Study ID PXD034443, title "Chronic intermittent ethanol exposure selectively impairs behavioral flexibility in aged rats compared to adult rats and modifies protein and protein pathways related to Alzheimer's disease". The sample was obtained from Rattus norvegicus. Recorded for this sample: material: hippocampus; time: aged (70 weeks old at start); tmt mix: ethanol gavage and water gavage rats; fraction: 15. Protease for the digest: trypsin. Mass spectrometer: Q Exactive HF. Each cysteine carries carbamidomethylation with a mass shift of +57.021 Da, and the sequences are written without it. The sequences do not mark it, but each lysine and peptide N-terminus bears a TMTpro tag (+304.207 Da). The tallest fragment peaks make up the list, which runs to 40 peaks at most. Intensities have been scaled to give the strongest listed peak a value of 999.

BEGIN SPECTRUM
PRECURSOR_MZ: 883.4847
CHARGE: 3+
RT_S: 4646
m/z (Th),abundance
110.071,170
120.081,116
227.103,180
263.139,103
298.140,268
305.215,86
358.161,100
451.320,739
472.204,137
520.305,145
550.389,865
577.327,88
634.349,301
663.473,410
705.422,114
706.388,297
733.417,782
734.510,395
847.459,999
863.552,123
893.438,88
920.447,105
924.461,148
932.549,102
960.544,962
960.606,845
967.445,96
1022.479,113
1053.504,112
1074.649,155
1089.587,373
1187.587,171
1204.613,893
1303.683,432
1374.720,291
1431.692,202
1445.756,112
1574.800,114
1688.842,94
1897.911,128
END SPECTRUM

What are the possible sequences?
SQGGVNIEDVAAENPEAIVK - 0.99

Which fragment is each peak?
227.103 internal-PE; 298.140 internal-PEA; 305.215 whole tag; 358.161 internal-IED; 451.320 y1; 472.204 internal-NIED; 520.305 b2; 550.389 y2; 577.327 b3; 634.349 b4; 663.473 y3; 705.422 a5; 733.417 b5; 734.510 y4; 847.459 b6; 863.552 y5; 932.549 a7; 960.544 b7; 960.606 y6; 1074.649 y7; 1089.587 b8; 1187.587 b9-NH3; 1204.613 b9; 1303.683 b10; 1374.720 b11; 1445.756 b12; 1574.800 b13; 1688.842 b14; 1897.911 b16-NH3

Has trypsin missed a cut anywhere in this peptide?
None.

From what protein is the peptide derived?
Succinate--CoA ligase [ADP-forming] subunit beta, mitochondrial (Sucla2, A0A8I6A1U8), residues 188 to 207 (shared; other genes: 1).